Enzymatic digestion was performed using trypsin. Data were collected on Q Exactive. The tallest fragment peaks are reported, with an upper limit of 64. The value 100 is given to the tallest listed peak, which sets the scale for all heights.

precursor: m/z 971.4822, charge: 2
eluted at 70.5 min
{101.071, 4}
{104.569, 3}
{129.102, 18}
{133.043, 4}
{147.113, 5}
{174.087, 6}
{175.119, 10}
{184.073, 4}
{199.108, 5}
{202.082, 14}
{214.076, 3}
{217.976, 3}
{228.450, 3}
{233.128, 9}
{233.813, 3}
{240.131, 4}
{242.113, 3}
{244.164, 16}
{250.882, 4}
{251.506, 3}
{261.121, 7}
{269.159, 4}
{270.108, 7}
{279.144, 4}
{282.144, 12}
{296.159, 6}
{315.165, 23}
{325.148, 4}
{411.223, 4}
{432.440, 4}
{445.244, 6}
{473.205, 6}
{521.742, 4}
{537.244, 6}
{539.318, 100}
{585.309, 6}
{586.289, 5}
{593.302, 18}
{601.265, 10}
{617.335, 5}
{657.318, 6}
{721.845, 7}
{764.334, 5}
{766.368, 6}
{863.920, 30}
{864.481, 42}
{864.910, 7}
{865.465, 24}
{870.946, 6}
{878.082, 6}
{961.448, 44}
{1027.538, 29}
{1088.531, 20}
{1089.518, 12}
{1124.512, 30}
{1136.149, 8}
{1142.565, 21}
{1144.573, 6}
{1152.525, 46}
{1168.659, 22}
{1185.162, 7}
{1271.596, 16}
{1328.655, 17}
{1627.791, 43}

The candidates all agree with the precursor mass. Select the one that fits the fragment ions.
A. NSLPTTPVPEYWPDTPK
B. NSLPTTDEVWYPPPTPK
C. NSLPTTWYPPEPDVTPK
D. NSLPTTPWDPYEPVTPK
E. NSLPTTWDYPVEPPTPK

E - NSLPTTWDYPVEPPTPK. Looking at matched b and y ions, we get 7 for A, 8 for B, 8 for C, 7 for D and 11 for E.

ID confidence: 99%
Assignments: y5 (539.318) | y14 (1627.791) | y8 (864.481) | y9 (1027.538) | b3 (315.165) | y10 (1142.565) | y1-18 (129.102) | y11 (1328.655) | y2 (244.164) | b2 (202.082) | y15^2 (870.946) | a2 (174.087) | int PPT (296.159) | y1 (147.113) | b2-18 (184.073)